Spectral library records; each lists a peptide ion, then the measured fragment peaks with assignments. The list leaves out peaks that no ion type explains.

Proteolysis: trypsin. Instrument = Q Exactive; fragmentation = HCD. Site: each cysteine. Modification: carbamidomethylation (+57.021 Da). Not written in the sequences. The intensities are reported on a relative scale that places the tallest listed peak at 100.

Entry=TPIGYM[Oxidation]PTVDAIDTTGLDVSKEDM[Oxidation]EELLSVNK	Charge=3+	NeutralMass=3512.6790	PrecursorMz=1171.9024
Mass|Rel. Int. [%]|Annotation
1921.941|14.0|y17
1751.842|18.2|y15
1636.809|13.3|y14
1537.745|32.1|y13
1491.708|15.3|b14
1473.746|17.5|y13-CH4SO
1450.712|13.0|y12
1418.195|65.5|y26^2
1390.656|16.1|b13
1386.198|34.5|y26-CH4SO^2
1322.611|19.1|y11
1275.630|16.3|b12
1269.605|11.6|y23^2
1258.618|14.5|y11-CH4SO
1193.576|14.4|y10
1162.544|24.0|b11
1150.571|20.3|p-CH4SO^3
1129.577|17.6|y10-CH4SO
1091.503|21.7|b10
1078.551|12.7|y9
1062.525|14.8|y19^2
976.481|19.0|b9
769.376|11.6|y13^2
679.312|49.4|b6
673.424|23.3|y6
661.302|67.2|b6-H2O
615.314|18.5|b6-CH4SO
578.265|18.0|int(PIGYM[Oxidation])
560.341|31.5|y5
532.277|45.6|b5
514.267|31.6|b5-H2O
504.282|42.8|a5
484.241|17.3|int(PTVDA)
481.212|11.9|int(IGYM[Oxidation])
447.256|100.0|y4
431.229|16.0|int(PIGY)
413.203|28.4|int(PTVD)
387.188|11.0|int(TVDA)
369.213|50.2|b4
368.127|19.2|int(GYM[Oxidation])
360.224|34.9|y3
334.176|12.1|int(IGY)
312.192|40.4|b3
294.181|20.6|b3-H2O
268.165|16.4|int(PIG)
261.156|87.9|y2
244.129|20.9|y2-NH3
Conf.: 0.95